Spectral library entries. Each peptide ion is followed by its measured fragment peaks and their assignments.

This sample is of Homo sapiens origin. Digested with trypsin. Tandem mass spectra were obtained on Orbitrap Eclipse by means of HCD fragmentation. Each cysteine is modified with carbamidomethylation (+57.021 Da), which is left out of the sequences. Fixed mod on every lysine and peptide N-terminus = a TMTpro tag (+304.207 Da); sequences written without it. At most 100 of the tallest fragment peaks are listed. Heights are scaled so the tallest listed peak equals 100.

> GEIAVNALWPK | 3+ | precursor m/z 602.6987
(110.071 4)
(120.081 13)
(136.076 3)
(141.102 2)
(143.118 2) [int AV-CO]
(158.092 4) [int NA-CO]
(159.092 49) [immonium W]
(170.060 10)
(171.113 3) [int AV]
(175.119 2)
(181.612 8)
(186.087 4) [int NA]
(207.113 2)
(213.087 7)
(214.118 15) [int VN]
(217.133 9)
(230.170 11)
(232.177 4)
(233.180 4)
(240.134 2)
(245.128 3)
(274.690 13) [y2²⁺]
(285.155 10) [int AVN]
(299.171 1) [int NAL]
(300.171 2) [int LW]
(302.685 3)
(305.214 17) [cleaved tag]
(323.225 4)
(338.203 20)
(359.216 2) [y3-NH3²⁺]
(362.236 2) [b1]
(376.252 3)
(376.288 3)
(387.737 11)
(388.288 10)
(404.282 5)
(418.298 3)
(434.257 2)
(437.250 2)
(444.759 2)
(445.260 2)
(451.320 50) [y1]
(463.284 2) [a2]
(465.245 11)
(467.242 2)
(471.774 2)
(475.320 6)
(480.277 12)
(480.779 17)
(491.278 22) [b2]
(492.346 2)
(496.297 2)
(505.293 3)
(522.356 1)
(524.343 2)
(533.325 4)
(538.352 6)
(547.368 2)
(548.372 100) [y2]
(550.335 2)
(564.403 3)
(575.384 2)
(576.367 4) [a3]
(578.329 10)
(598.388 2)
(604.362 37) [b3]
(616.361 2)
(618.377 2)
(625.383 8)
(630.360 4)
(634.373 3)
(647.404 2) [a4]
(657.388 2) [b4-H2O]
(669.890 2)
(675.399 85) [b4]
(705.409 2)
(734.451 9) [y3]
(746.471 2) [a5]
(750.433 2)
(761.435 2)
(772.452 3)
(773.455 4)
(774.466 26) [b5]
(790.408 13)
(888.509 14) [b6]
(931.554 2) [a7]
(932.554 2) [a7 13C]
(959.545 14) [b7]
(960.549 18)
(1044.588 2)
(1045.073 3)
(1045.588 2)
(1047.088 2)
(1048.605 1)
(1049.604 2)
(1050.092 2)
(1056.596 2)
(1058.595 2)
(1072.630 4) [b8]
(1073.632 7)
Assignment confidence: 99%

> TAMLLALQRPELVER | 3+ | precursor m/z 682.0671
(120.080 5)
(136.075 2)
(158.092 4) [y1-NH3]
(175.118 34) [y1]
(181.608 6)
(181.615 4)
(227.102 3)
(230.169 6)
(233.179 2)
(287.134 2) [y2-NH3]
(304.160 2) [y2]
(305.213 7) [cleaved tag]
(322.186 3)
(340.185 2) [int PEL]
(361.214 2)
(376.287 4)
(390.107 2)
(403.229 2) [y3]
(404.281 16)
(406.261 4) [b1]
(417.756 5)
(418.297 2)
(451.318 7)
(453.275 2)
(477.298 5) [b2]
(489.334 4)
(516.312 11) [y4]
(523.228 6)
(540.254 3)
(551.349 15)
(564.401 2)
(588.402 4)
(594.392 2)
(602.418 3)
(608.338 13) [b3]
(622.386 14)
(651.896 4) [b9²⁺]
(659.439 7)
(662.389 3) [y11²⁺]
(667.390 3)
(676.396 3) [prec-NH3³⁺]
(687.322 4)
(688.325 4)
(718.930 2) [y12²⁺]
(721.421 21) [b4]
(742.406 22) [y6]
(750.946 2)
(751.427 9)
(764.943 6) [b11²⁺]
(772.521 4)
(774.353 7)
(775.356 7)
(784.452 2) [y13²⁺]
(819.969 4) [y14²⁺]
(820.469 5) [y14²⁺ 13C]
(821.486 6) [b12²⁺]
(834.503 5) [b5]
(862.460 2)
(871.012 5) [b13²⁺]
(881.480 5) [y7-NH3]
(903.395 3)
(904.397 5)
(905.541 8) [b6]
(907.007 2)
(908.013 4)
(908.516 7)
(921.542 4)
(923.525 3)
(933.511 2)
(935.536 11) [b14²⁺]
(942.026 12)
(942.527 31)
(944.534 39)
(945.036 74)
(945.537 100)
(956.525 2)
(957.528 4)
(959.033 5)
(959.534 9)
(992.513 3)
(1009.538 8) [y8-NH3]
(1018.422 2)
(1019.424 3)
(1030.548 3)
(1079.620 2)
(1122.621 6) [y9-NH3]
(1133.465 3)
(1150.653 2)
(1151.654 3)
(1168.667 2)
(1193.657 9) [y10-NH3]
(1263.738 2)
(1264.734 2)
(1306.740 5) [y11-NH3]
(1374.759 2)
(1419.825 3) [y12-NH3]
(1420.827 3) [y12-NH3 13C]
(1622.904 2)
(1713.947 2)
(1715.952 4)
Assignment confidence: 99%

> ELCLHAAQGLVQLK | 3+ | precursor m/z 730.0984
(110.071 58) [immonium H]
(120.080 5)
(136.075 5)
(148.852 3)
(148.856 3)
(148.861 5)
(148.866 4)
(148.870 7)
(148.876 13)
(148.881 9)
(148.886 4)
(148.890 6)
(148.895 3)
(158.092 3)
(175.118 7)
(181.108 3) [int HA-CO]
(181.608 11)
(181.615 5)
(209.103 7) [int HA]
(223.155 3)
(227.102 3)
(228.134 4) [int VQ]
(229.117 3)
(230.170 15)
(232.176 4)
(257.124 3) [int AQG]
(262.130 4)
(270.181 3) [int GLV]
(271.140 3) [int AAQ]
(282.686 3)
(299.171 3) [int QGL]
(305.214 14) [cleaved tag]
(342.213 3)
(365.226 3)
(376.251 5)
(388.287 6)
(404.281 3)
(406.262 4) [a1]
(411.180 3) [int CLH]
(419.257 4)
(434.256 22) [b1]
(450.317 4)
(451.319 56) [y1]
(464.762 5)
(465.238 3)
(465.263 54)
(478.758 6)
(479.260 100) [b5²⁺]
(500.781 6)
(508.340 4)
(514.779 55) [b6²⁺]
(532.340 4)
(546.358 3)
(547.340 21) [b2]
(549.802 3)
(550.298 33) [b7²⁺]
(558.811 11)
(563.400 3)
(564.403 29) [y2]
(589.362 7)
(592.325 4)
(600.329 4)
(614.326 24) [b8²⁺]
(616.361 11)
(620.841 4)
(628.842 3)
(642.340 4)
(642.837 44) [b9²⁺]
(651.435 3)
(674.451 4) [y3-H2O]
(675.435 12) [y3-NH3]
(676.872 3)
(679.376 11) [a3]
(685.382 11)
(691.392 4)
(691.458 3)
(692.462 22) [y3]
(699.379 12) [b10²⁺]
(706.369 4)
(707.371 57) [b3]
(720.404 3)
(748.914 3) [b11²⁺]
(789.442 3)
(791.442 5)
(791.529 17) [y4]
(792.459 14) [a4]
(819.452 6)
(820.454 78) [b4]
(904.613 4) [y5]
(918.486 3)
(929.515 4) [a5]
(949.478 6)
(957.514 10) [b5]
(961.635 12) [y6]
(1028.549 6) [b6]
(1072.669 4) [y7-NH3]
(1089.693 3) [y7]
(1099.589 3) [b7]
(1160.729 5) [y8]
(1231.770 4) [y9]
Assignment confidence: 99%

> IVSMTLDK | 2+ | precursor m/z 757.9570
(110.071 15)
(120.080 5)
(136.075 14)
(173.149 5)
(175.118 7)
(175.156 4)
(178.166 4)
(179.169 4)
(181.612 23)
(213.086 4)
(230.169 52)
(232.176 13)
(233.179 18)
(248.193 5)
(304.229 5)
(305.213 62) [cleaved tag]
(322.240 4)
(388.286 20)
(390.302 36) [a1]
(404.281 6)
(405.276 7)
(418.297 78) [b1]
(419.256 8)
(433.271 37)
(436.739 6)
(450.736 8)
(451.318 100) [y1]
(475.318 9)
(477.297 5)
(517.365 27) [b2]
(532.339 7)
(534.354 4)
(546.354 29)
(562.349 15)
(566.344 15) [y2]
(573.329 6)
(580.359 25)
(586.385 4) [b3-H2O]
(595.371 4)
(604.396 13) [b3]
(614.380 7)
(631.443 5)
(645.423 4)
(646.406 4)
(659.437 24)
(679.426 9) [y3]
(685.418 5)
(693.442 21)
(709.416 10)
(732.453 6)
(735.435 8) [b4]
(755.400 5)
(763.405 12)
(775.446 5)
(780.475 8) [y4]
(781.476 9)
(794.504 4)
(795.509 4)
(807.485 9)
(822.499 15)
(823.457 15)
(823.504 17)
(831.523 4)
(836.482 10) [b5]
(837.486 10) [b5 13C]
(856.504 12)
(857.507 12)
(902.555 9)
(908.547 5)
(912.516 7)
(933.513 5)
(935.586 8)
(936.540 8)
(950.567 5)
(954.550 5)
(969.585 5)
(970.591 7)
(998.543 8) [y6]
(999.547 14)
(1041.579 4)
(1064.592 8) [b7]
(1065.592 32)
(1083.599 8)
(1083.675 5)
(1097.610 6) [y7]
(1098.610 27)
(1211.697 13)
(1283.735 4)
(1286.744 16)
(1336.762 4)
(1337.744 7)
(1340.757 5)
(1341.769 6)
(1342.767 7)
(1343.767 7)
(1354.767 36)
(1355.770 52)
(1358.781 40)
(1359.783 42)
(1360.788 61)
Assignment confidence: 99%